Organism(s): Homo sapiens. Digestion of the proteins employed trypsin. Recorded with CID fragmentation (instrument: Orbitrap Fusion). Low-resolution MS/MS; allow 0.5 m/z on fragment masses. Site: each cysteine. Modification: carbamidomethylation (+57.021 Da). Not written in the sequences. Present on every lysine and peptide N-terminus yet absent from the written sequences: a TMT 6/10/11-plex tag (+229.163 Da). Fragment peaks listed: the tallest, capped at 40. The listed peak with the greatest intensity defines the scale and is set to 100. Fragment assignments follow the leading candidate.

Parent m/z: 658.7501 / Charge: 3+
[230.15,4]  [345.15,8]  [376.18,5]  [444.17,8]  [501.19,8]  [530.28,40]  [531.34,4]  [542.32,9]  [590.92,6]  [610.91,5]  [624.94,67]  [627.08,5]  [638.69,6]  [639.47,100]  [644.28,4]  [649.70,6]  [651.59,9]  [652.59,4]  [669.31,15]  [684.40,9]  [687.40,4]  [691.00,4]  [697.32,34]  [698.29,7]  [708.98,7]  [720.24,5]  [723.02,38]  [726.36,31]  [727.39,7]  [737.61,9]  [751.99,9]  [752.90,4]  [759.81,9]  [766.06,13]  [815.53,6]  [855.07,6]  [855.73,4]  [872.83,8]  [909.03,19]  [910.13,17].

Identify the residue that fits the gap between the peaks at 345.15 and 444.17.
A difference of 99.02 is observed; it matches valine (V), residue mass 99.07.

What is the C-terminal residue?
K, that is, lysine.

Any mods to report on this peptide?
No, nothing to report.

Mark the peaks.
376.18 y1 +K, 530.28 y3 +PG, 726.36 y5 +PV, 542.32 y6++ +K, 590.92 y7++ +P, 639.47 y8++ +P, 737.61 y10++ +PV, 766.06 y11++ +G, 815.53 y12++ +V, 345.15 b1 +D, 444.17 b2 +V, 501.19 b3 +G, 697.32 b5 +PV, 624.94 b8++ +PPK, 723.02 b10++ +PV, 669.31 a5, 531.34 y3 M+1, 698.29 b5 M+1, 727.39 y5 M+1

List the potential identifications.
  DVGPVPPKPVPGK, 0.99

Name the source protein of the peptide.
Disks large homolog 3 (DLG3, Q92796), residues 81 to 93.

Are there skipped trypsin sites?
None were missed.

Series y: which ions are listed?
y1, y3, y5, y6, y7, y8, y10, y11 and y12.

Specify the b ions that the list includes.
b1, b2, b3, b5, b8 and b10.